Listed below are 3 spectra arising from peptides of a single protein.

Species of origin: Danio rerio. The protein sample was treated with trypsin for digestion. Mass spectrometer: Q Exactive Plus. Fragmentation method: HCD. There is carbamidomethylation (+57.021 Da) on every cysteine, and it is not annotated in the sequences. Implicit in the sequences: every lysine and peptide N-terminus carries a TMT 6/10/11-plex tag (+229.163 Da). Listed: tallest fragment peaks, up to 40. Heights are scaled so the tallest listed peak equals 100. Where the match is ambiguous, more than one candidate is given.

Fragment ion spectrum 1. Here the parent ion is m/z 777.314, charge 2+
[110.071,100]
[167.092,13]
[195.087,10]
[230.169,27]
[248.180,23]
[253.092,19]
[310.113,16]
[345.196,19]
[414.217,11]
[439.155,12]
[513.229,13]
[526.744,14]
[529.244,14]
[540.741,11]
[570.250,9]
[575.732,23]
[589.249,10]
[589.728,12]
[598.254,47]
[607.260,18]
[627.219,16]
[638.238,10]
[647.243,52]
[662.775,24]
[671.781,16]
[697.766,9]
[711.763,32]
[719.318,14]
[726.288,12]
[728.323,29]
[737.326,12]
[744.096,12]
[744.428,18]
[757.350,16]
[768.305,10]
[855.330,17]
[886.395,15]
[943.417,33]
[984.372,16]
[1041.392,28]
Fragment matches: 513.229 y4, 570.250 y5, 345.196 b1, 627.219 b3, 726.288 b4, 855.330 b5, 984.372 b6, 1041.392 b7, 589.728 b8 2+, 647.243 b9 2+, 711.763 b10 2+, 414.217 b2-H3PO4, 529.244 b3-H3PO4, 757.350 b5-H3PO4, 886.395 b6-H3PO4, 943.417 b7-H3PO4, 540.741 b8-H3PO4 2+, 598.254 b9-H3PO4 2+, 638.238 b9-H2O 2+, 662.775 b10-H3PO4 2+, 728.323 p-H3PO4 2+, 768.305 p-H2O 2+, 167.092 internal-GH-CO, 195.087 internal-GH, 253.092 internal-HD, 310.113 internal-GHD, 439.155 internal-EGHD, 110.071 imm(H), 230.169 cleaved tag
Top candidate: DS(ph)DVEEGHDEL, 0.99

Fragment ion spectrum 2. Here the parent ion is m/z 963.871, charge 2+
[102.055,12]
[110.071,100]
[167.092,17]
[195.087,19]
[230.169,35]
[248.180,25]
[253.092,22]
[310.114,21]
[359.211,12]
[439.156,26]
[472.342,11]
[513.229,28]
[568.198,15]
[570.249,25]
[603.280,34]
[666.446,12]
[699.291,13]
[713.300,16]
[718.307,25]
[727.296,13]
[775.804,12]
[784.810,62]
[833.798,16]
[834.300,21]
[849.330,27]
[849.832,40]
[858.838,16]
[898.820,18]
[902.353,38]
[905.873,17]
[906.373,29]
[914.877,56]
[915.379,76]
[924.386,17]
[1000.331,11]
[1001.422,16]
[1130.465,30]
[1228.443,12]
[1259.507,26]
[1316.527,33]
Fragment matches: 513.229 y4, 570.249 y5, 699.291 y6, 359.211 b1, 603.280 b3, 718.307 b4, 1000.331 b6, 1228.443 b8, 833.798 b12 2+, 902.353 b6-H3PO4, 1001.422 b7-H3PO4, 1130.465 b8-H3PO4, 1259.507 b9-H3PO4, 1316.527 b10-H3PO4, 727.296 b11-H3PO4 2+, 784.810 b12-H3PO4 2+, 849.330 b13-H3PO4 2+, 914.877 p-H3PO4 2+, 167.092 internal-GH-CO, 195.087 internal-GH, 253.092 internal-HD, 310.114 internal-GHD, 439.156 internal-EGHD, 102.055 imm(E), 110.071 imm(H), 230.169 cleaved tag, 834.300 b12 2+ iso1, 849.832 b13-H3PO4 2+ iso1, 915.379 p-H3PO4 2+ iso1
Top candidate: EEDDS(ph)DVEEGHDEL, 0.99

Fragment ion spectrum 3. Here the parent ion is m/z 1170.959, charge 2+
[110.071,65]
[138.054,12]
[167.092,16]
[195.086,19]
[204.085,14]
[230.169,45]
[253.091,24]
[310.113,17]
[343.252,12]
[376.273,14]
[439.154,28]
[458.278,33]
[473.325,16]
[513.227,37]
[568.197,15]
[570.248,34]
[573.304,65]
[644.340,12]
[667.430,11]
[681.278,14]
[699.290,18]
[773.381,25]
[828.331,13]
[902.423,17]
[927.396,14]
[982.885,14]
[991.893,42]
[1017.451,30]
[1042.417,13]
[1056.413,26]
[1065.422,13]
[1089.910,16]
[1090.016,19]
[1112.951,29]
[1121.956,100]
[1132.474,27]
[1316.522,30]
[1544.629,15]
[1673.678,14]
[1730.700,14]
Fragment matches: 513.227 y4, 570.248 y5, 699.290 y6, 828.331 y7, 927.396 y8, 1042.417 y9, 343.252 b1, 458.278 b2, 573.304 b3, 644.340 b4, 773.381 b5, 902.423 b6, 1017.451 b7, 1132.474 b8, 681.278 y6-H2O, 1316.522 b10-H3PO4, 1544.629 b12-H3PO4, 1673.678 b13-H3PO4, 1730.700 b14-H3PO4, 991.893 b16-H3PO4 2+, 1056.413 b17-H3PO4 2+, 1121.956 p-H3PO4 2+, 167.092 internal-GH-CO, 195.086 internal-GH, 253.091 internal-HD, 310.113 internal-GHD, 439.154 internal-EGHD, 110.071 imm(H), 230.169 cleaved tag
Top candidate: LDDAEEDDS(ph)DVEEGHDEL, 0.99

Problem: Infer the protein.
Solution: Protein disulfide-isomerase (p4hb, A0A0R4IPV5).

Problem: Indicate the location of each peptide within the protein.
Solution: LDDAEEDDSDVEEGHDEL (492-509), EEDDSDVEEGHDEL (496-509), DSDVEEGHDEL (499-509).

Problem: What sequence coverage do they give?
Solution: 18 of 509 amino acid residues (4%).